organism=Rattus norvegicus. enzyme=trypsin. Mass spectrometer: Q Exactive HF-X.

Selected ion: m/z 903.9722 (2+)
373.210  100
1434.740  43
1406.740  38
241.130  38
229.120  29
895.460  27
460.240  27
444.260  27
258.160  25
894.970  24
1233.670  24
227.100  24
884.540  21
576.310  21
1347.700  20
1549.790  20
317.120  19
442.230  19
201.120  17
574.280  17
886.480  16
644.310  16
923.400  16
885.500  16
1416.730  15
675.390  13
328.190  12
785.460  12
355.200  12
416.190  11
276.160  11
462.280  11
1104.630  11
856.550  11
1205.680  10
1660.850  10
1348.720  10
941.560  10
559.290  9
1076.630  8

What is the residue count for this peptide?
A total of 16 residues.

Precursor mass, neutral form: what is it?
It comes to 1805.930 Da, via (m/z − 1.00728) × 2.

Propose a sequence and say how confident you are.
* TRPLGLFVGYENSPEK: firm, 99%

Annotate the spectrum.
241.13 b2-NH3 | 258.16 b2 | 276.16 y2 | 355.20 y3-H2O | 373.21 y3 | 442.23 y4-H2O | 460.24 y4 | 462.28 b9-H2O 2+ | 574.28 y5 | 785.46 b7 | 884.54 b8 | 894.97 precursor-H2O 2+ | 895.46 precursor-NH3 2+ | 923.40 y8 | 941.56 b9 | 1076.63 a10 | 1104.63 b10 | 1205.68 a11 | 1233.67 b11 | 1347.70 b12 | 1406.74 a13 | 1416.73 b13-H2O | 1434.74 b13 | 1549.79 y14 | 1660.85 b15

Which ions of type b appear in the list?
b2, b7, b8, b9, b10, b11, b12, b13 and b15.

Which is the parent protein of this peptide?
medium-chain acyl-CoA ligase (Acsm1, A0A0G2K125), residues 503 to 518.

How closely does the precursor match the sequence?
We calculate m/z 903.9729, so the error is -0.7 ppm.